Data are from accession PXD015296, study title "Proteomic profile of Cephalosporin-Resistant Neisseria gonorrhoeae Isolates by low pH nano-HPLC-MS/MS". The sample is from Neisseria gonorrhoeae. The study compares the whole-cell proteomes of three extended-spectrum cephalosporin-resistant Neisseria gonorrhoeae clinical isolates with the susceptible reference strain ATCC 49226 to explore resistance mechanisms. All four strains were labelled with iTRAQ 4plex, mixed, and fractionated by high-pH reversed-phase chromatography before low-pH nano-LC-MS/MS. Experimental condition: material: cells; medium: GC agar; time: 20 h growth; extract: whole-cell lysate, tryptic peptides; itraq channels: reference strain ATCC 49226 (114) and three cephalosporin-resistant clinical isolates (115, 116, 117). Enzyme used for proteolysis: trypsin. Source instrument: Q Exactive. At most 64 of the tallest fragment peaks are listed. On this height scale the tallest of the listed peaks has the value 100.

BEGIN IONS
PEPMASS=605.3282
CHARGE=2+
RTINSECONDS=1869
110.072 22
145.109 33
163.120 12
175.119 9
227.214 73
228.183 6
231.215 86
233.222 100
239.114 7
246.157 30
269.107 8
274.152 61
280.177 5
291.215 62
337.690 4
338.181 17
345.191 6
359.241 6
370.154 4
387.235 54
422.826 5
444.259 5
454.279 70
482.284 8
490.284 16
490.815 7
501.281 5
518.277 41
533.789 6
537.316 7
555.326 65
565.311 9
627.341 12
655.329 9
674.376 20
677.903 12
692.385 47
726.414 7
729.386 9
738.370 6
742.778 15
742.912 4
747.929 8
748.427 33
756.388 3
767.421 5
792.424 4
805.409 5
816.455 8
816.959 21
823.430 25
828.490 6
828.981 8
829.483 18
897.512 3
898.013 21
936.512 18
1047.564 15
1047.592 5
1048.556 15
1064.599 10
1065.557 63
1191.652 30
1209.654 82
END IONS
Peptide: (itraq4)-ELMHTYK(itraq4)
Match confidence: 0.99
Chemical formula: C49[13C]6H88N12[15N]2O14S
Precursor mass error: -4.0 ppm
Bonds covered: 6 of 6
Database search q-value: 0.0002
Protein match: Inosine-5'-monophosphate dehydrogenase (guaB, Q5F8H4)
Location: 173-179
Taxon: Neisseria gonorrhoeae
Residues the ladder does not order: none
Fragment assignments: 110.072 is H immonium, 145.109 is tag ion, 239.114 is HT internal, 246.157 is a1, 269.107 is MH internal, 274.152 is b1, 291.215 is y1, 337.690 is y4-18(2+), 338.181 is y4-17(2+), 359.241 is a2, 370.154 is MHT internal, 387.235 is b2, 454.279 is y2, 490.284 is a3, 518.277 is b3, 537.316 is y3-18, 555.326 is y3, 627.341 is a4, 655.329 is b4, 674.376 is y4-18, 692.385 is y4, 738.370 is b5-18, 756.388 is b5, 805.409 is y5-18, 823.430 is y5, 936.512 is y6, 1209.654 is p